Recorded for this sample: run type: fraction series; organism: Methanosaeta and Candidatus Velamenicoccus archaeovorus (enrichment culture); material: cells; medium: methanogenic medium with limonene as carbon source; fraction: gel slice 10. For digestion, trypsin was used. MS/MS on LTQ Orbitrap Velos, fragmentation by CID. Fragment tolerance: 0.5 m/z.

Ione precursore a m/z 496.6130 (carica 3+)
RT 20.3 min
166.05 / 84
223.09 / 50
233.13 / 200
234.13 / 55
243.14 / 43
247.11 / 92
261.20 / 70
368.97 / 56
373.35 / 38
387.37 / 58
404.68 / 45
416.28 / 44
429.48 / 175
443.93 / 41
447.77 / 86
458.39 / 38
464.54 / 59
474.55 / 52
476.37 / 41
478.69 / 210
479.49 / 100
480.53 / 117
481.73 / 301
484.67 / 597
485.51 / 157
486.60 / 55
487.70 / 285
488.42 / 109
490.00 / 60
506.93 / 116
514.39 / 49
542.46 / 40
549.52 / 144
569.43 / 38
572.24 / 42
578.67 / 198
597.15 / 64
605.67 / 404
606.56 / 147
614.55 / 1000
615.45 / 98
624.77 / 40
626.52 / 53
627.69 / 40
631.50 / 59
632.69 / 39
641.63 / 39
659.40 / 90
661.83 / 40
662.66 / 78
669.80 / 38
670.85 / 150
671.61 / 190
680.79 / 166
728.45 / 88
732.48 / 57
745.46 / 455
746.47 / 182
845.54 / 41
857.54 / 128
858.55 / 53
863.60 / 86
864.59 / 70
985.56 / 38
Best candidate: FINKKPTYYVSK (99%)
PTMs: none
Formula: C72H110N16O18
Error: -0.8 ppm
Cleavages seen: 8 of 11
Peak assignments:
166.05 / 84 <none>
223.09 / 50 <none>
233.13 / 200 <a2>
234.13 / 55 <none>
243.14 / 43 <none>
247.11 / 92 <none>
261.20 / 70 <b2>
368.97 / 56 <none>
373.35 / 38 <none>
387.37 / 58 <none>
404.68 / 45 <none>
416.28 / 44 <none>
429.48 / 175 <y7(2+)>
443.93 / 41 <none>
447.77 / 86 <y11(3+)>
458.39 / 38 <none>
464.54 / 59 <none>
474.55 / 52 <none>
476.37 / 41 <none>
478.69 / 210 <none>
479.49 / 100 <none>
480.53 / 117 <none>
481.73 / 301 <none>
484.67 / 597 <none>
485.51 / 157 <none>
486.60 / 55 <none>
487.70 / 285 <b8-H2O(2+)>
488.42 / 109 <none>
490.00 / 60 <none>
506.93 / 116 <none>
514.39 / 49 <none>
542.46 / 40 <none>
549.52 / 144 <none>
569.43 / 38 <none>
572.24 / 42 <none>
578.67 / 198 <b9(2+)>
597.15 / 64 <none>
605.67 / 404 <none>
606.56 / 147 <none>
614.55 / 1000 <y10(2+)>
615.45 / 98 <none>
624.77 / 40 <none>
626.52 / 53 <none>
627.69 / 40 <none>
631.50 / 59 <b5>
632.69 / 39 <none>
641.63 / 39 <none>
659.40 / 90 <y5>
661.83 / 40 <none>
662.66 / 78 <none>
669.80 / 38 <none>
670.85 / 150 <y11(2+)>
671.61 / 190 <b11(2+)>
680.79 / 166 <none>
728.45 / 88 <b6>
732.48 / 57 <none>
745.46 / 455 <none>
746.47 / 182 <none>
845.54 / 41 <none>
857.54 / 128 <y7>
858.55 / 53 <y7+i>
863.60 / 86 <none>
864.59 / 70 <none>
985.56 / 38 <y8>